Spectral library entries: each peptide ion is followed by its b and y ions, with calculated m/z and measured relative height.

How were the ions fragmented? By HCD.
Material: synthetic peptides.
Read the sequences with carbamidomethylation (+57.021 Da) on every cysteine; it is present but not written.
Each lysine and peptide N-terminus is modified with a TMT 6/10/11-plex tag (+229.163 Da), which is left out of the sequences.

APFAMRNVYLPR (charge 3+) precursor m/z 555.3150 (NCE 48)
175.1190 62 y1
272.1717 44 y2
301.2073 100 b1
385.2558 12 y3
398.2601 13 b2
452.2572 20 b6^2+
509.2787 31 b7^2+
524.7897 2 y8^2+
545.3285 63 b3
548.3191 23 y4
558.8129 12 b8^2+
560.3082 3 y9^2+
616.3656 40 b4
640.3446 5 b9^2+
647.3875 11 y5
682.3688 5 y11^2+
747.4061 7 b5
761.4304 12 y6

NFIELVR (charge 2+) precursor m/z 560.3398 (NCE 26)
175.1190 100 y1
344.2131 16 b1
387.2714 55 y3
491.2816 13 b2
604.3656 11 b3
629.3981 7 y5
733.4082 88 b4
776.4665 19 y6
846.4922 74 b5
945.5607 68 b6

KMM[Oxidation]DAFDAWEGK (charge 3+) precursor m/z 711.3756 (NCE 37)
294.2177 7 b1^2+
376.2757 31 y1
433.2972 100 y2
490.7691 38 b4^2+
526.2877 8 b5^2+
562.3398 89 y3
587.4281 8 b1
599.8218 5 b6^2+
657.3353 51 b7^2+
692.8539 18 b8^2+
748.4191 49 y4
785.8936 3 b9^2+
819.4562 54 y5
850.4149 3 b10^2+
934.4832 23 y6
980.5309 5 b4
1081.5516 10 y7
1152.5887 20 y8
1384.7006 2 b8
1756.8439 2 b11

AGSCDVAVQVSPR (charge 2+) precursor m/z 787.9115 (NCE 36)
175.1190 14 y1
272.1717 27 y2
301.2073 44 b1
358.2288 14 b2
359.2037 17 y3
445.2608 14 b3
458.2722 9 y4
586.3307 17 y5
605.2914 7 b4
685.3992 10 y6
720.3184 100 b5
756.4363 23 y7
819.3868 33 b6
855.5047 86 y8
890.4240 63 b7
970.5316 12 y9
989.4924 48 b8
1117.5509 34 b9
1130.5623 11 y10
1216.6194 18 b10
1217.5942 22 y11
1274.6157 41 y12
1303.6514 13 b11

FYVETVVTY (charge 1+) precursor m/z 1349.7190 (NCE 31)
377.2386 26 b1
540.3019 48 b2
639.3704 42 b3
768.4130 74 b4
869.4606 100 b5
968.5291 72 b6
1067.5974 50 b7
1168.6451 16 b8

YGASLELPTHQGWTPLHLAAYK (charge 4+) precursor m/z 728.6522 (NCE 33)
376.2757 32 y1
393.2336 5 b1
466.2818 25 y6^2+
539.3391 39 y2
571.3502 5 y8^2+
608.3242 6 b4
610.3762 50 y3
621.8740 5 y9^2+
649.8508 5 b10^2+
650.3580 15 y15^3+
681.4133 100 y4
688.0527 6 y16^3+
706.7039 43 b17^3+
713.8801 18 b11^2+
721.4082 13 b5
742.3907 10 b12^2+
743.4244 19 y11^2+
744.3986 29 b18^3+
768.0776 18 b19^3+
791.7566 8 b20^3+
794.4974 45 y5
807.4537 6 y12^2+
835.4304 15 b13^2+
850.4508 48 b6
885.9543 24 b14^2+
926.5070 5 y14^2+
931.5563 6 y6
963.5349 26 b7
975.0334 14 y15^2+
991.0227 65 b16^2+

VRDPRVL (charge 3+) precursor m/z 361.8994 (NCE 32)
132.1019 5 y1
231.1703 2 y2
242.6657 2 y4^2+
243.1735 15 b2^2+
300.6870 100 b3^2+
329.2386 8 b1
349.2133 2 b4^2+
387.2714 3 y3
484.3242 66 y4
600.3667 3 b3